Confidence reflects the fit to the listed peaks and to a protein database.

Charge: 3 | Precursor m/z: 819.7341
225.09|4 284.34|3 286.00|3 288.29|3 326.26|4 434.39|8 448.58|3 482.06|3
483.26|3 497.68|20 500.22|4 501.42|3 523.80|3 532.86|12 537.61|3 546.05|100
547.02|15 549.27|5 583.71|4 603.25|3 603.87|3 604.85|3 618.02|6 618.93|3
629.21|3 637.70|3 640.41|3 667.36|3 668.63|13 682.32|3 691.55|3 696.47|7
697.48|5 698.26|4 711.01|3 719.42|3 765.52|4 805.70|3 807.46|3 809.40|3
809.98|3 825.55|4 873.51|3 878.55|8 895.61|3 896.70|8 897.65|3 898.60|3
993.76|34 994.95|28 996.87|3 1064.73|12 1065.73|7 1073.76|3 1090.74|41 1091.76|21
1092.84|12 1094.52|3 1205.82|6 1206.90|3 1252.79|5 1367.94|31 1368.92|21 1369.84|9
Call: VEDRPAPLDATSDPPSLFDGTTR (prob. 99%)
Calculated mass: 2456.1819 Da
Error: -0.6 ppm
Share of listed intensity explained: 64%
Cleavages seen: 9 of 22
Neutral mass: 2456.180 Da
Peaks accounted for:
546.05  y10(2+)
1090.74  y10
993.76  y9 or b9
1367.94  b13
1368.92  b13 isotope
497.68  b9(2+) or y9(2+)
668.63  b6
1064.73  b10
532.86  b10(2+)
434.39  y4
878.55  b8 or y8-18
896.70  y8
696.47  y6
1065.73  b10 isotope
1205.82  y11
1252.79  b12
583.71  b11(2+)
765.52  b7
1206.90  y11 isotope
1073.76  y10-17
897.65  y8 isotope
895.61  y17(2+)

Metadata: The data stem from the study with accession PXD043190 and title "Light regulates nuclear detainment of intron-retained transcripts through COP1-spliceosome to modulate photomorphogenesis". In terms of species, the sample is from Arabidopsis thaliana. Conditions of this sample: genotype: DCS4 overexpression (Flag tag); treatment: immunoprecipitation bait DCS4 (Flag tag). Proteolysis: trypsin. Acquisition: HCD on Orbitrap Fusion. Fragment masses are of low resolution, good to about 0.5 m/z.